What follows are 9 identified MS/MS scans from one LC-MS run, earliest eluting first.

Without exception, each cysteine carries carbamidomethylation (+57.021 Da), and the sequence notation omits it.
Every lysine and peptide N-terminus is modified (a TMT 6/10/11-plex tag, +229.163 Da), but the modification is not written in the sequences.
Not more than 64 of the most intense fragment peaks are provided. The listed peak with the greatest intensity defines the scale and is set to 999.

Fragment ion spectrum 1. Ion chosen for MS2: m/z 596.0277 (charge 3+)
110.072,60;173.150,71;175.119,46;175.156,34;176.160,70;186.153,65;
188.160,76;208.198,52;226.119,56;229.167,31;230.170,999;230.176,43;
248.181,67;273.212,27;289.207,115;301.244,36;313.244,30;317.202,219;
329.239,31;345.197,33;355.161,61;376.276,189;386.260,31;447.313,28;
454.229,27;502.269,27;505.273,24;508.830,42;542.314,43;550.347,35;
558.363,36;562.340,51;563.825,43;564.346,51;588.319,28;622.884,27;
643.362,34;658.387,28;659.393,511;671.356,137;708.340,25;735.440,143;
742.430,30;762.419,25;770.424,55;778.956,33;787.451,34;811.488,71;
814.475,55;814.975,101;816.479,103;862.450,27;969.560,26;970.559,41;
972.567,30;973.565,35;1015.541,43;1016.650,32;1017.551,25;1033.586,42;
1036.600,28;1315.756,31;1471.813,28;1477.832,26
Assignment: SPQEVKPGEK
Confidence: confident, 99%
Peak identities:
376.276,y(1)
562.340,y(3)
659.393,y(4)
1016.650,y(5)
508.830,y(5)^2+
558.363,y(6)^2+
622.884,y(7)^2+
735.440,y(9)^2+
317.202,b(1)
542.314,b(3)
671.356,b(4)
770.424,b(5)
564.346,b(6)^2+
289.207,a(1)
386.260,a(2)
643.362,a(4)
742.430,a(5)
355.161,internal PQE
454.229,internal PQEV
811.488,internal PQEVK
230.170,tag ion

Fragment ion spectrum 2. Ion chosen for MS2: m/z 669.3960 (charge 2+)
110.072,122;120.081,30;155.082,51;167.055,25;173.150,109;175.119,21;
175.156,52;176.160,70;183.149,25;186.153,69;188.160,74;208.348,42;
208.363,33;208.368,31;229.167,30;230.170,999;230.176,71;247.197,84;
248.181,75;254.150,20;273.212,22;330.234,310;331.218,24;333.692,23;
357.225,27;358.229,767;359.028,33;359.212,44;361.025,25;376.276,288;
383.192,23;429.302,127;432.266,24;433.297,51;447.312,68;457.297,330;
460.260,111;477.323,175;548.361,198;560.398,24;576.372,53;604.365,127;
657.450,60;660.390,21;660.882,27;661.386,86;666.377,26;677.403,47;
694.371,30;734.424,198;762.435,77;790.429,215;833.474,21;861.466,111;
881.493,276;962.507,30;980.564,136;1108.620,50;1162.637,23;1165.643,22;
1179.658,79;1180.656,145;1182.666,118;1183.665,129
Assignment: QVFGEATK
Confidence: confident, 99%
Peak identities:
376.276,y(1)
477.323,y(2)
548.361,y(3)
677.403,y(4)
734.424,y(5)
881.493,y(6)
980.564,y(7)
358.229,b(1)
457.297,b(2)
604.365,b(3)
661.386,b(4)
790.429,b(5)
861.466,b(6)
962.507,b(7)
330.234,a(1)
429.302,a(2)
576.372,a(3)
762.435,a(5)
833.474,a(6)
660.390,p-18^2+
660.882,p-17^2+
120.081,F immonium
230.170,tag ion

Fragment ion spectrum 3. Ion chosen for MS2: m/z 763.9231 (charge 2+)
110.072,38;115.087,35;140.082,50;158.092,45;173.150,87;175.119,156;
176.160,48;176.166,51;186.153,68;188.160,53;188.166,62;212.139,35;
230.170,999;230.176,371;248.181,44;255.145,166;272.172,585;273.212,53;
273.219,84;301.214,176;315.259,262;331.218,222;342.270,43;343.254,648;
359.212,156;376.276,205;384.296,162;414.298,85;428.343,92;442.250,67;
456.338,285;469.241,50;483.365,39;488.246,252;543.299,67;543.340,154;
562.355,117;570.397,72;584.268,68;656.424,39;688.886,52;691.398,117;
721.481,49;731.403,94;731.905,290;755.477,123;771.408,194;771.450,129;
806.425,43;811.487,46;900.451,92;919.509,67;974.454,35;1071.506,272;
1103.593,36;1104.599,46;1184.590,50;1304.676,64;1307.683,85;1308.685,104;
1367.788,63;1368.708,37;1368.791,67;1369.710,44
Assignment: LIPGSNLDSEPR
Confidence: confident, 99%
Peak identities:
175.119,y(1)
272.172,y(2)
488.246,y(4)
974.454,y(9)
1071.506,y(10)
1184.590,y(11)
343.254,b(1)
456.338,b(2)
811.487,b(6)
158.092,y(1)-17
255.145,y(2)-17
315.259,a(1)
428.343,a(2)
469.241,internal PGSNL
584.268,internal PGSNLD
230.170,tag ion

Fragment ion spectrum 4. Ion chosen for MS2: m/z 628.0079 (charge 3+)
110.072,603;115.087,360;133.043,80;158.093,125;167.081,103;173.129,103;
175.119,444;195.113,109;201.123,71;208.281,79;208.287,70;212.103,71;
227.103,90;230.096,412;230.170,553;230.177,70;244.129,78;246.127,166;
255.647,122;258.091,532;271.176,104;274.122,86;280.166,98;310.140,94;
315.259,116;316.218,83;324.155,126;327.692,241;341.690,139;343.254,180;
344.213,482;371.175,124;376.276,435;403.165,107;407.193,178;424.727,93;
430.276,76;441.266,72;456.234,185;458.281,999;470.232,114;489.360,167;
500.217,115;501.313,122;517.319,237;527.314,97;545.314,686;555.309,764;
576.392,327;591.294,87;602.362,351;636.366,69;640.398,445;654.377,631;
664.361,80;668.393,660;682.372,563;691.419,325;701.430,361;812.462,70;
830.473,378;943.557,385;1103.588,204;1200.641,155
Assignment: LDSHPCLEVTAAALR
Confidence: confident, 99%
Peak identities:
175.119,y(1)
430.276,y(4)
501.313,y(5)
602.362,y(6)
701.430,y(7)
830.473,y(8)
943.557,y(9)
1103.588,y(10)
1200.641,y(11)
343.254,b(1)
458.281,b(2)
545.314,b(3)
682.372,b(4)
341.690,b(4)^2+
470.232,b(6)^2+
591.294,b(8)^2+
158.093,y(1)-17
271.176,y(2)-17
812.462,y(8)-18
664.361,b(4)-18
315.259,a(1)
517.319,a(3)
654.377,a(4)
173.129,internal VT-28
201.123,internal VT
230.096,internal PC-28
244.129,internal TAA
246.127,internal CL-28
258.091,internal PC
274.122,internal CL
371.175,internal PCL
403.165,internal CLE
500.217,internal PCLE
110.072,H immonium
133.043,C(cam) immonium
230.170,tag ion
Further peaks fit a co-eluting peptide: NPNLPPETVDSLK (3+), giving y(1) 376.276, b(2) 441.266, y(2) 489.360, b(3) 555.309, y(3) 576.392, b(4) 668.393, y(4) 691.419

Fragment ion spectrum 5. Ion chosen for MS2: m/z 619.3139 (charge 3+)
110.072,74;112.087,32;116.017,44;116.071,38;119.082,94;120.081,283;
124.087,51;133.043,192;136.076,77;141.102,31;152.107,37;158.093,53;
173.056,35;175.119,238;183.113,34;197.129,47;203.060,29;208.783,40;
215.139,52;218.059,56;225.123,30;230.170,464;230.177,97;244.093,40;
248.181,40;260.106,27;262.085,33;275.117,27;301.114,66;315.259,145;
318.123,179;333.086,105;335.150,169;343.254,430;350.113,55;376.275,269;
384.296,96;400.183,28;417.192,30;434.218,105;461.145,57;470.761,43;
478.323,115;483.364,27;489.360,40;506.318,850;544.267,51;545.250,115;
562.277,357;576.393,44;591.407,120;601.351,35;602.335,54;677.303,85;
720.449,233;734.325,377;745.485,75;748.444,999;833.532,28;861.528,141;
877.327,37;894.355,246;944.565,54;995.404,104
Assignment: LYLELTCGDQVCR
Confidence: confident, 99%
Peak identities:
175.119,y(1)
335.150,y(2)
434.218,y(3)
562.277,y(4)
677.303,y(5)
734.325,y(6)
894.355,y(7)
995.404,y(8)
343.254,b(1)
506.318,b(2)
748.444,b(4)
861.528,b(5)
158.093,y(1)-17
318.123,y(2)-17
417.192,y(3)-17
544.267,y(4)-18
545.250,y(4)-17
877.327,y(7)-17
944.565,b(6)-18
315.259,a(1)
478.323,a(2)
591.407,a(3)
720.449,a(4)
833.532,a(5)
173.056,internal GD
197.129,internal LT-18
215.139,internal LT
218.059,internal CG
244.093,internal DQ
260.106,internal VC
262.085,internal TC
301.114,internal GDQ
333.086,internal CGD
400.183,internal GDQV
461.145,internal CGDQ
112.087,R-17 immonium
133.043,C(cam) immonium
136.076,Y immonium
230.170,tag ion

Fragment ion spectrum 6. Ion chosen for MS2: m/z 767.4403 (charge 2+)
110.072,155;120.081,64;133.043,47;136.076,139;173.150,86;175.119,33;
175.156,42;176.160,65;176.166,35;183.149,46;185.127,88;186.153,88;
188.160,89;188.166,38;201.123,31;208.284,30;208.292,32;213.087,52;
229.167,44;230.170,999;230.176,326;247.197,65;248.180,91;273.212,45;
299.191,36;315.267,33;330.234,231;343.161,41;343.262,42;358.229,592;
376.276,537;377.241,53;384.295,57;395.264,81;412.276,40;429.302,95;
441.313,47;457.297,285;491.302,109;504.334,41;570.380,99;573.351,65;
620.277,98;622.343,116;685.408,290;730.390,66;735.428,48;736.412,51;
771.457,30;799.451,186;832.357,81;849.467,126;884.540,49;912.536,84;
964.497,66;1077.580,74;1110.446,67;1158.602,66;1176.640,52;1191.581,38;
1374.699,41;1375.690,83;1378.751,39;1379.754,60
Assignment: QVLDNLMDK
Confidence: confident, 99%
Peak identities:
376.276,y(1)
491.302,y(2)
622.343,y(3)
735.428,y(4)
849.467,y(5)
964.497,y(6)
1077.580,y(7)
1176.640,y(8)
358.229,b(1)
457.297,b(2)
570.380,b(3)
685.408,b(4)
799.451,b(5)
912.536,b(6)
1158.602,b(8)
330.234,a(1)
429.302,a(2)
771.457,a(5)
884.540,a(6)
343.161,internal LDN
230.170,tag ion

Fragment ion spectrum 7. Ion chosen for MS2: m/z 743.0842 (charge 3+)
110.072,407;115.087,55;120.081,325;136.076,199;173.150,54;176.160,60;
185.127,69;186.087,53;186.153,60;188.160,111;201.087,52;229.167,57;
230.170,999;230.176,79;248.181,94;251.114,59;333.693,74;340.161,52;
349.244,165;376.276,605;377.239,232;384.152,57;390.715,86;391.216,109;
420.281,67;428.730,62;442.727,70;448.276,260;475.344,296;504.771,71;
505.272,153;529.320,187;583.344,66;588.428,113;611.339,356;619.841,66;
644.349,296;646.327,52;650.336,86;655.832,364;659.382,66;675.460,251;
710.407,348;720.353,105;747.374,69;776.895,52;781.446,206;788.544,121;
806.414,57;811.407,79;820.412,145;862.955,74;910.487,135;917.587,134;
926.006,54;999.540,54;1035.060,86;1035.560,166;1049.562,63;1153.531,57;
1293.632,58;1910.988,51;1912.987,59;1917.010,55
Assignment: FAYVAEREDELSLVK
Confidence: confident, 99%
Peak identities:
376.276,y(1)
475.344,y(2)
588.428,y(3)
675.460,y(4)
788.544,y(5)
917.587,y(6)
659.382,y(9)^2+
926.006,y(14)^2+
377.239,b(1)
448.276,b(2)
611.339,b(3)
710.407,b(4)
781.446,b(5)
910.487,b(6)
655.832,b(9)^2+
720.353,b(10)^2+
776.895,b(11)^2+
820.412,b(12)^2+
1049.562,b(7)-17
1293.632,b(9)-17
811.407,b(12)-18^2+
349.244,a(1)
420.281,a(2)
583.344,a(3)
201.087,internal AE
120.081,F immonium
136.076,Y immonium
230.170,tag ion

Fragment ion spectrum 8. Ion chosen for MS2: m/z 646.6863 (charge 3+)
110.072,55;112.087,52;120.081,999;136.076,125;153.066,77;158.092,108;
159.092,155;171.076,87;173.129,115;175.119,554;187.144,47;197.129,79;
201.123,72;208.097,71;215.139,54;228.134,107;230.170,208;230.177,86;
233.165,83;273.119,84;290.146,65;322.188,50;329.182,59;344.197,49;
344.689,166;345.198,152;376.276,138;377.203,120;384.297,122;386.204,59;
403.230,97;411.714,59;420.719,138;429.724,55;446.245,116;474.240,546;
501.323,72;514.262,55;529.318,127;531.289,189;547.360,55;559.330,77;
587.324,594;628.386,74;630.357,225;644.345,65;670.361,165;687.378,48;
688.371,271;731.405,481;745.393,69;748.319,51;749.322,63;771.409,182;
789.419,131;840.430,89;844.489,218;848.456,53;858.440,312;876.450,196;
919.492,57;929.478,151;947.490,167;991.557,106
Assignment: DELTTSAFLTVQLDR
Confidence: confident, 99%
Peak identities:
175.119,y(1)
290.146,y(2)
403.230,y(3)
531.289,y(4)
630.357,y(5)
731.405,y(6)
844.489,y(7)
991.557,y(8)
345.198,b(1)
474.240,b(2)
587.324,b(3)
688.371,b(4)
789.419,b(5)
876.450,b(6)
947.490,b(7)
158.092,y(1)-17
273.119,y(2)-17
386.204,y(3)-17
514.262,y(4)-17
670.361,b(4)-18
771.409,b(5)-18
858.440,b(6)-18
929.478,b(7)-18
446.245,a(2)
559.330,a(3)
848.456,a(6)
919.492,a(7)
173.129,internal TV-28
187.144,internal LT-28
197.129,internal LT-18
201.123,internal TV
215.139,internal LT
228.134,internal VQ
329.182,internal TVQ
112.087,R-17 immonium
120.081,F immonium
230.170,tag ion

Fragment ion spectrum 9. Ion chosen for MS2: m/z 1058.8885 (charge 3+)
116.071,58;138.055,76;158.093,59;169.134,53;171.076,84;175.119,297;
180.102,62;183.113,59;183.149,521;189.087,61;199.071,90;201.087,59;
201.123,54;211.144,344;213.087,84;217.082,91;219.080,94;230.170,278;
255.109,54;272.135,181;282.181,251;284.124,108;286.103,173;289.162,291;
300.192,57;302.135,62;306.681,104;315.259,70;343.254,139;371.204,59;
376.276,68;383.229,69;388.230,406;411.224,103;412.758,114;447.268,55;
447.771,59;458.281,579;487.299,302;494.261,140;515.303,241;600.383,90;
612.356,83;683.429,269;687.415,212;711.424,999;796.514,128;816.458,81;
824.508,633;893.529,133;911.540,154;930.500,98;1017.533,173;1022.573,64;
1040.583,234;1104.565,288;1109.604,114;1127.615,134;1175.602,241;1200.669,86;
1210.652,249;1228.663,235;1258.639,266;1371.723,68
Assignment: IDGPVISESTPIAETIM[Oxidation]ASSNESLVVNR
Confidence: confident, 99%
Peak identities:
175.119,y(1)
289.162,y(2)
388.230,y(3)
487.299,y(4)
600.383,y(5)
687.415,y(6)
816.458,y(7)
930.500,y(8)
1017.533,y(9)
1104.565,y(10)
1175.602,y(11)
343.254,b(1)
458.281,b(2)
515.303,b(3)
612.356,b(4)
711.424,b(5)
824.508,b(6)
911.540,b(7)
1040.583,b(8)
1127.615,b(9)
1228.663,b(10)
158.093,y(1)-17
272.135,y(2)-17
371.204,y(3)-17
1258.639,y(12)-64
1371.723,y(13)-64
893.529,b(7)-18
1022.573,b(8)-18
1109.604,b(9)-18
1210.652,b(10)-18
315.259,a(1)
683.429,a(5)
796.514,a(6)
1200.669,a(10)
171.076,internal ST-18
183.113,internal IS-18
183.149,internal PI-28
189.087,internal ST
199.071,internal SE-18
201.087,internal AE
201.123,internal IS
211.144,internal PI
217.082,internal SE
219.080,internal M[Oxidation]A
282.181,internal PIA
284.124,internal AET-18
300.192,internal VIS
302.135,internal AET
383.229,internal TPIA
411.224,internal PIAE
230.170,tag ion

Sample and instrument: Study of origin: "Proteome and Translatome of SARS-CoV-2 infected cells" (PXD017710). The sample originates from Homo sapiens. The sample: run type: fraction series; material: cells; fraction: 4. Proteolysis was carried out with trypsin. MS2 spectra: HCD, acquired on Q Exactive HF.